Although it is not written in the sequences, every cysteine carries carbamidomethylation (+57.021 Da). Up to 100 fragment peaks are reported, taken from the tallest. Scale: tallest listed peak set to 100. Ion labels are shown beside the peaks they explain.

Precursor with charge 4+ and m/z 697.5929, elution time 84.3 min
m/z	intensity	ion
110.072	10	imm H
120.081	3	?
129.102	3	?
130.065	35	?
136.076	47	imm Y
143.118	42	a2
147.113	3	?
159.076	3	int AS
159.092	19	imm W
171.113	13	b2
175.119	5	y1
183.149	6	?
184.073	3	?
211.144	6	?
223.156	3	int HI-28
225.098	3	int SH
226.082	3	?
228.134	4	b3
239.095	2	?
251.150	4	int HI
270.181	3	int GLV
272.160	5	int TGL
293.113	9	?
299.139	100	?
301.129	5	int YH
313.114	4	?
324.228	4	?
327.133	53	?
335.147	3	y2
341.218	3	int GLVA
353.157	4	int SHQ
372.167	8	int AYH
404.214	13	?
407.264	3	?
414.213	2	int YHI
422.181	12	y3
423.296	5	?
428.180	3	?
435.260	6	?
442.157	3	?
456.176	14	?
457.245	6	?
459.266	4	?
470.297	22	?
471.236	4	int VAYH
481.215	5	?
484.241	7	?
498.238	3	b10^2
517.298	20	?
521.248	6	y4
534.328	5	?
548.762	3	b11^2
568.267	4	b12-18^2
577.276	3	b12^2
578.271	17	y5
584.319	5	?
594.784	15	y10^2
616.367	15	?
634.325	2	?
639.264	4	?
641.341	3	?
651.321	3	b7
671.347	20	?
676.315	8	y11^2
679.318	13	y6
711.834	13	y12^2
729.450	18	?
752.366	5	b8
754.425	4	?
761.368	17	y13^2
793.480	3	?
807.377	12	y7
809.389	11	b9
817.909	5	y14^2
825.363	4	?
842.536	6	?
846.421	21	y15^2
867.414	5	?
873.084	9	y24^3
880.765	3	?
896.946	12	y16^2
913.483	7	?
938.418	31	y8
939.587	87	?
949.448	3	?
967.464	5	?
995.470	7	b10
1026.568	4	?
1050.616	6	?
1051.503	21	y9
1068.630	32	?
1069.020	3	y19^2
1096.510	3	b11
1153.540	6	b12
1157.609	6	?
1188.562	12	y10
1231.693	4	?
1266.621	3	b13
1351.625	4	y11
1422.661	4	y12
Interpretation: GLGASHQTGWTGLVAYHIMQTGVSCR
Confidence in the match: confident
Explained intensity: 44%; Bond coverage: 21 of 25; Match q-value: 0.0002; From protein: Glycoside hydrolase family 63 protein (A0A0F7SUM5); Residues: 1085-1110
Further peaks fit a co-eluting peptide: YYEPILVIGAEK (2+, m/z 697.88): 147.11 -> y1, 327.13 -> b2, 404.21 -> y4, 456.18 -> b3, 517.30 -> y5, 616.37 -> y6, 729.45 -> y7, 842.54 -> y8, 939.59 -> y9, 1068.63 -> y10, 1231.69 -> y11

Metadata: organism=Phaffia rhodozyma. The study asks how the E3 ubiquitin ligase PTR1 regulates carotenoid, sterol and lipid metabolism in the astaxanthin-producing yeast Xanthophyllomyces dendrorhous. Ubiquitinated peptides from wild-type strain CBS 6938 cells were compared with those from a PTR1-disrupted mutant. Conditions of this sample: strain: CBS 6938; material: cells; time: 12 h culture; extract: K-ε-GG ubiquitin remnant peptide enrichment. The digest was prepared with trypsin. Fragmentation by HCD; spectra measured on Q Exactive HF-X.